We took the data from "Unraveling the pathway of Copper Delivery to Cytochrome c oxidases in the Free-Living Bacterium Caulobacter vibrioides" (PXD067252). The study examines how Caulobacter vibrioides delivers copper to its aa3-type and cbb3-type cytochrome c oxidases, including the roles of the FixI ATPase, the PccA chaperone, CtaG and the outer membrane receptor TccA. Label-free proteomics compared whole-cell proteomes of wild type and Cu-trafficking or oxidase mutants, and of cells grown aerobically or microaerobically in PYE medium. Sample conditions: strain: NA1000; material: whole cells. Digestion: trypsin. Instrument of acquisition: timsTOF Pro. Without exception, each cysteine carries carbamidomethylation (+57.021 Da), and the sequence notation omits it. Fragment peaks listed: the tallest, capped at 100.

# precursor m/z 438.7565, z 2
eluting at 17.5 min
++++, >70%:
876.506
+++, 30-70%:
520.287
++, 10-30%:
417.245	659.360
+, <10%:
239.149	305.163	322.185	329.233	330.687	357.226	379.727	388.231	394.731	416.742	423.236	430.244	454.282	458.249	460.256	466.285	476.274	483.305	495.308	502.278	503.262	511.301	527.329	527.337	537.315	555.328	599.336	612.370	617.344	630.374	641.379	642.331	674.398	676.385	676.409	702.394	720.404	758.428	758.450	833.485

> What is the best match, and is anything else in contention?
TVRPTFR, probability 99%

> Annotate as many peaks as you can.
305.163 (y2-NH3+), 322.185 (y2+), 329.233 (a3+), 357.226 (b3+), 388.231 (y6++), 423.236 (y3+), 430.244 (prec-NH3++), 454.282 (b4+), 502.278 (y4-H2O+), 503.262 (y4-NH3+), 520.287 (y4+), 527.329 (a5+), 537.315 (b5-H2O+), 555.328 (b5+), 659.360 (y5-NH3+), 674.398 (a6+), 676.385 (y5+), 702.394 (b6+), 758.428 (y6-NH3+), 876.506 (prec+)